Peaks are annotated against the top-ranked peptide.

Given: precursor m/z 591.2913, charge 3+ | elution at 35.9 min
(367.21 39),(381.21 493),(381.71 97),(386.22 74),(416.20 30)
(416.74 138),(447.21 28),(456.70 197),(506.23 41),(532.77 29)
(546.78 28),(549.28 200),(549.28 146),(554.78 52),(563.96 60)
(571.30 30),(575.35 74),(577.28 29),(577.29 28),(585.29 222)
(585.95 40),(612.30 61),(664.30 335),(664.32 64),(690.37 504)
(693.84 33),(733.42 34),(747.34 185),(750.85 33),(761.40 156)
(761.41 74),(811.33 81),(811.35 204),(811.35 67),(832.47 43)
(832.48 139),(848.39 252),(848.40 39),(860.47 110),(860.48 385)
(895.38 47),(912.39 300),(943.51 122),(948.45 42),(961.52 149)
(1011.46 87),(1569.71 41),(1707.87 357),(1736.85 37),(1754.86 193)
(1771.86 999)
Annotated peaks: 386.22 (y3 +NPR); 549.28 (y4 +Y); 664.30 (y5 +D); 811.35 (y6 +M(+15.99)); 912.39 (y7 +T); 456.70 (y7²⁺); 1011.46 (y8 +V); 506.23 (y8²⁺); 575.35 (b5); 690.37 (b6 +D); 761.40 (b7 +A); 381.21 (b7²⁺); 860.47 (b8 +V); 961.52 (b9 +T); 554.78 (b10²⁺ +M(+15.99)); 612.30 (b11²⁺ +D); 693.84 (b12²⁺ +Y); 750.85 (b13²⁺ +N); 747.34 (y6-CH4SO); 848.39 (y7-CH4SO); 895.38 (y7-NH3); 1569.71 (y13-H2O); 943.51 (b9-H2O); 832.48 (a8); 585.29 (precursor-H2O³⁺); 1771.86 (precursor)
Interpretation: ALRPHDAVTM(+15.99)DYNPR - almost certain
Elemental formula: C75H118N24O24S
Matched intensity: 70%
Bond coverage: 9 of 14
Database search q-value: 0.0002
Residues the ladder does not order: A1-H5, P14-R15

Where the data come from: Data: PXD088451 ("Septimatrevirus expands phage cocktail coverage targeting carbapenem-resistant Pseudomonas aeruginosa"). Protein digestion was performed with trypsin. Instrument for these spectra: timsTOF HT.